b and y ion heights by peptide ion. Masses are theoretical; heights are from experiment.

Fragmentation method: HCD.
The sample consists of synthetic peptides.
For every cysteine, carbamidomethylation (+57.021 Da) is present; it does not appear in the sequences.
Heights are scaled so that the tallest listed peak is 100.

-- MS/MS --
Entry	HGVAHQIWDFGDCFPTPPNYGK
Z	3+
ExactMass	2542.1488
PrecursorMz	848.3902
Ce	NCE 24
mass	norm. int.	label
147.113	5	y1
315.659	7	b6(2+)
372.201	6	b7(2+)
437.227	16	y8(2+)
502.252	4	b5
522.754	35	b9(2+)
596.288	8	b10(2+)
624.799	9	b11(2+)
675.346	63	y6
682.313	23	b12(2+)
743.395	9	b7
762.328	54	b13(2+)
835.862	53	b14(2+)
873.446	100	y8
934.912	29	b16(2+)
1020.515	9	y9
1044.501	7	b9
1352.594	8	y12

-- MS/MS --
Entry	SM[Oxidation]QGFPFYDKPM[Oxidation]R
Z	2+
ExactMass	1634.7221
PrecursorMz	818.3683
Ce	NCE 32
mass	norm. int.	label
175.119	10	y1
235.075	38	b2
363.133	15	b3
419.207	27	y3
420.155	36	b4
486.734	2	y7(2+)
535.260	24	y8(2+)
547.302	43	y4
567.223	13	b5
608.795	6	y9(2+)
637.305	3	y10(2+)
662.329	11	y5
701.335	4	y11(2+)
811.344	2	b7
825.392	12	y6
972.461	7	y7
974.408	1	b8
1069.514	100	y8
1216.582	7	y9
1273.603	13	y10
1401.662	7	y11

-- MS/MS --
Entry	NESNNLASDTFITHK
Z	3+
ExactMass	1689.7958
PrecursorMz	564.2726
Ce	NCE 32
mass	norm. int.	label
147.113	12	y1
244.093	54	b2
249.655	2	y4(2+)
284.172	40	y2
323.190	5	y5(2+)
331.125	7	b3
373.713	12	y6(2+)
385.219	67	y3
431.227	8	y7(2+)
445.168	9	b4
474.743	26	y8(2+)
498.303	38	y4
510.261	24	y9(2+)
559.211	63	b5
566.803	10	y10(2+)
623.825	7	y11(2+)
645.372	43	y5
672.295	20	b6
680.846	7	y12(2+)
724.362	18	y13(2+)
743.332	3	b7
746.420	50	y6
788.884	2	y14(2+)
861.446	47	y7
948.479	100	y8
1019.516	90	y9
1132.600	13	y10
1246.643	4	y11

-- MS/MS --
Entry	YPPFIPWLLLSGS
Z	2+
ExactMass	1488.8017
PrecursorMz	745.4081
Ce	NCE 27
mass	norm. int.	label
106.050	5	y1
163.071	14	y2
250.103	34	y3
261.123	28	b2
363.187	24	y4
476.271	10	y5
505.245	24	b4
589.356	11	y6
618.329	90	b5
872.488	42	y8
901.461	40	b7
1014.545	100	b8
1127.629	91	b9
1132.640	4	y10
1229.693	9	y11
1240.713	22	b10

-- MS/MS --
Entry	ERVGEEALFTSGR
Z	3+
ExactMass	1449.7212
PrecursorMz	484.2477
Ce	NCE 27
mass	norm. int.	label
175.119	3	y1
210.614	2	y4(2+)
232.140	3	y2
284.148	9	y5(2+)
286.145	2	b5(2+)
286.151	2	b2
319.172	21	y3
340.690	1	y6(2+)
350.667	4	b6(2+)
386.185	11	b7(2+)
420.220	67	y4
442.241	2	b4
442.727	3	b8(2+)
566.785	1	b10(2+)
567.289	100	y5
571.283	8	b5
680.373	17	y6
700.326	31	b6
751.410	4	y7
771.363	80	b7
884.447	38	b8
1031.516	3	b9

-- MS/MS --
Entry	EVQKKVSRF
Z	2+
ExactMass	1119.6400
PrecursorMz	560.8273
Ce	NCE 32
mass	norm. int.	label
229.118	11	b2
357.177	9	b3
409.219	24	y3
446.772	21	y7(2+)
478.288	42	b8(2+)
496.306	36	y8(2+)
508.288	59	y4
636.383	100	y5
764.478	77	y6
892.536	46	y7

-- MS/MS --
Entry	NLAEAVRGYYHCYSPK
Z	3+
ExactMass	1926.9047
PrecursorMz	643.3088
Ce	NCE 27
mass	norm. int.	label
147.113	2	y1
228.134	14	b2
244.166	4	y2
299.171	4	b3
331.198	2	y3
396.179	1	y6(2+)
428.214	1	b4
477.711	1	y7(2+)
494.261	1	y4
499.251	1	b5
637.817	1	b11(2+)
654.292	3	y5
665.803	2	y10(2+)
715.338	3	y11(2+)
717.833	1	b12(2+)
750.856	11	y12(2+)
791.350	2	y6
799.364	1	b13(2+)
815.378	30	y13(2+)
842.880	3	b14(2+)
850.896	100	y14(2+)
907.438	5	y15(2+)
954.414	1	y7
974.505	1	b9
1137.569	1	b10
1174.499	1	y9